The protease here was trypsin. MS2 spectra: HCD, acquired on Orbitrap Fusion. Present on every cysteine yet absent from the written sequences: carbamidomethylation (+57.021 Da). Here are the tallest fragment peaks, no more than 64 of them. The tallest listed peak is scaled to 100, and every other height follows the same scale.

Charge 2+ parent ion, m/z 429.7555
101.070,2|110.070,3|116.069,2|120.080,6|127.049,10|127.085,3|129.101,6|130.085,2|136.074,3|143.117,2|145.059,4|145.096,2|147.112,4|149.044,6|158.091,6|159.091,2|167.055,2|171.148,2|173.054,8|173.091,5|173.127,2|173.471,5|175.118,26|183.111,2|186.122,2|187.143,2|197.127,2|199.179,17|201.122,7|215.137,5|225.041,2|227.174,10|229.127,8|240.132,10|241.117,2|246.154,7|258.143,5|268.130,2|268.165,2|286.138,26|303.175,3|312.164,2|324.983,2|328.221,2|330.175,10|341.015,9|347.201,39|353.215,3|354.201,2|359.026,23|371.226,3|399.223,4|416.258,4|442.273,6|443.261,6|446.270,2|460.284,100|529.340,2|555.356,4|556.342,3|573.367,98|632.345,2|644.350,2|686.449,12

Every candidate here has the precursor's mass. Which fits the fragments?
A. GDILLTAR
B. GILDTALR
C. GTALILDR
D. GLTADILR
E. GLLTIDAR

A; GDILLTAR. Matched b and y ion counts: 9 for A, 3 for B, 1 for C, 1 for D and 2 for E.

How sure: 99%
Peak annotations:
175.118 y1
246.154 y2
347.201 y3
460.284 y4
573.367 y5
686.449 y6
173.054 b2
286.138 b3
399.223 b4
158.091 y1-NH3
229.127 y2-NH3
330.175 y3-NH3
442.273 y4-H2O
443.261 y4-NH3
555.356 y5-H2O
556.342 y5-NH3
268.130 b3-H2O
145.059 a2
258.143 a3
371.226 a4
145.096 internal-TA-CO
173.091 internal-TA
187.143 internal-LT-CO
197.127 internal-LT-H2O
199.179 internal-IL-CO
215.137 internal-LT
227.174 internal-IL
328.221 internal-LLT